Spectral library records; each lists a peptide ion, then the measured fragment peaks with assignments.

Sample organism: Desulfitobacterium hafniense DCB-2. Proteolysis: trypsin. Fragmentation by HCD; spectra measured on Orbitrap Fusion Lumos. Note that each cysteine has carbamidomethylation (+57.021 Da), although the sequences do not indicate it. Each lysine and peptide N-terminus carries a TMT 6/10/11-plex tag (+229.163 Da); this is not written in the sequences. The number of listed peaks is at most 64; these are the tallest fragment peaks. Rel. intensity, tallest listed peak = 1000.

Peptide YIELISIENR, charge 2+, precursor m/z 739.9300
(112.088 60) (imm R-NH3)
(116.072 37)
(136.077 72) (imm Y)
(158.094 129) (y1-NH3)
(173.130 108) (int. IS-CO)
(173.151 43)
(175.120 417) (y1)
(176.161 59)
(178.251 65)
(186.154 58)
(188.161 94)
(201.125 80) (int. IS)
(212.105 37)
(215.141 74) (int. IE-CO)
(230.172 982) (tag ion)
(238.084 53)
(243.136 233) (int. IE)
(249.162 35)
(255.111 111)
(272.137 329) (y2-NH3)
(289.164 641) (y2)
(296.199 66) (int. LIS-H2O)
(314.210 38) (int. LIS)
(356.221 131) (int. IEL)
(365.242 339) (a1)
(366.144 102)
(383.171 53)
(384.155 49)
(393.237 650) (b1)
(401.181 60) (y3-NH3)
(406.201 60)
(418.208 66) (y3)
(425.243 97)
(443.254 48) (int. ELIS)
(478.327 115) (a2)
(506.322 292) (b2)
(531.293 62) (y4)
(538.328 44)
(591.322 36)
(607.371 141) (a3)
(618.325 183) (y5)
(635.366 1000) (b3)
(720.455 106) (a4)
(730.925 49) (prec-H2O^2)
(731.413 213) (y6)
(748.450 944) (b4)
(833.539 57) (a5)
(844.495 341) (y7)
(861.535 416) (b5)
(920.573 37) (a6)
(930.557 354) (b6-H2O)
(948.568 410) (b6)
(955.528 52) (y8-H2O)
(973.538 380) (y8)
(1043.642 108) (b7-H2O)
(1086.623 496) (y9)
(1190.695 98) (b8)
(1249.687 283)
(1303.701 165)
(1306.709 121)
(1320.724 579)
(1321.724 651)
(1323.734 421)
(1324.732 422)
Estimated confidence: 99%

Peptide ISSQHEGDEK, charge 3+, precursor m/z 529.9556
(101.072 25) (imm Q)
(102.056 66) (imm E)
(110.072 1000) (imm H)
(175.120 33)
(176.161 23)
(178.250 63)
(178.256 49)
(199.653 28)
(221.105 70)
(230.172 378) (tag ion)
(239.115 50) (int. HE-CO)
(241.154 22)
(249.100 64) (int. HE-H2O)
(267.111 69) (int. HE)
(312.180 44)
(315.262 49) (a1)
(343.257 82) (b1)
(369.214 117)
(369.730 27)
(376.279 233) (y1)
(377.727 53)
(382.719 28) (b5-H2O^2)
(383.212 49) (b5-NH3^2)
(391.725 145) (b5^2)
(412.279 22) (b2-H2O)
(416.274 23)
(430.290 104) (b2)
(442.249 41)
(454.230 21)
(454.733 29)
(456.247 116) (b6^2)
(472.241 50) (y6^2)
(472.743 64)
(485.297 22)
(487.312 60) (y2-H2O)
(489.328 49) (a3)
(499.312 89) (b3-H2O)
(505.322 358) (y2)
(508.612 25)
(508.947 67)
(516.338 57)
(517.323 282) (b3)
(523.951 38) (prec-H2O^3)
(524.284 55) (prec-NH3^3)
(534.349 224)
(542.271 52) (b8^2)
(587.283 23)
(598.344 26)
(599.375 37)
(617.387 335) (a4)
(618.334 94)
(620.350 135) (y3)
(627.371 123) (b4-H2O)
(644.378 23)
(645.382 953) (b4)
(677.372 668) (y4)
(689.372 28)
(717.369 41)
(754.445 36) (a5)
(782.441 54) (b5)
(788.404 111) (y5-H2O)
(806.415 405) (y5)
(816.398 30)
(943.474 55) (y6)
Estimated confidence: 99%